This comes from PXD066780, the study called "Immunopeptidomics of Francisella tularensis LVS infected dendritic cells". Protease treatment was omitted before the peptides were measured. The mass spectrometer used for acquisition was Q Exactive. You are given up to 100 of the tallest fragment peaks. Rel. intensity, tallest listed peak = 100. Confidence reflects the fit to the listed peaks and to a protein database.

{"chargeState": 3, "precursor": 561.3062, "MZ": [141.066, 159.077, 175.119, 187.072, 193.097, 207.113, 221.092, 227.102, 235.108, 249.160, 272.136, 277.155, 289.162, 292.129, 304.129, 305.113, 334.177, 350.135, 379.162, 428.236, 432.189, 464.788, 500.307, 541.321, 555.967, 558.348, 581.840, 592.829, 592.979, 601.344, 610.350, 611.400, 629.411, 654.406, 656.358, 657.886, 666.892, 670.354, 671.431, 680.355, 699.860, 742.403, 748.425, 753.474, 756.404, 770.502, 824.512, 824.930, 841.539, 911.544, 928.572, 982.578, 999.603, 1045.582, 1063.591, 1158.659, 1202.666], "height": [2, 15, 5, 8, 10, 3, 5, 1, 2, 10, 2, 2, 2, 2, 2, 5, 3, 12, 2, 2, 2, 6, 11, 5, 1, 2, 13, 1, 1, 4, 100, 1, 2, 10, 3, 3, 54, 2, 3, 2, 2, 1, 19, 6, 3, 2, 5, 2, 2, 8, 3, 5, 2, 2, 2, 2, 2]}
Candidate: DAYLGYASAVILRNR
Certainty: almost certain
Other possibilities: none in contention
Molecular formula: C75H120N22O22 | Calculated monoisotopic mass: 1680.8948 Da | Intensity explained: 90% | Residues whose order the peaks leave open: D1-A2, L12-R13
Peak annotations:
m/z 159.077: a2
m/z 175.119: y1
m/z 187.072: b2
m/z 193.097: int GY-CO
m/z 207.113: int AY-CO
m/z 221.092: int GY
m/z 235.108: int AY
m/z 249.160: int YL-CO
m/z 272.136: y2-NH3
m/z 277.155: int YL
m/z 289.162: y2
m/z 292.129: int GYA
m/z 334.177: int YLG
m/z 350.135: b3
m/z 379.162: int GYAS
m/z 428.236: y3-NH3
m/z 464.788: y8(2+)
m/z 500.307: y9(2+)
m/z 541.321: y4-NH3
m/z 558.348: y4
m/z 581.840: y10(2+)
m/z 601.344: y11-H2O(2+)
m/z 610.350: y11(2+)
m/z 654.406: y5-NH3
m/z 657.886: y12-H2O(2+)
m/z 666.892: y12(2+)
m/z 671.431: y5
m/z 748.425: y13(2+)
m/z 753.474: y6-NH3
m/z 770.502: y6
m/z 824.512: y7-NH3
m/z 841.539: y7
m/z 911.544: y8-NH3
m/z 928.572: y8
m/z 982.578: y9-NH3
m/z 999.603: y9
m/z 1202.666: y11-NH3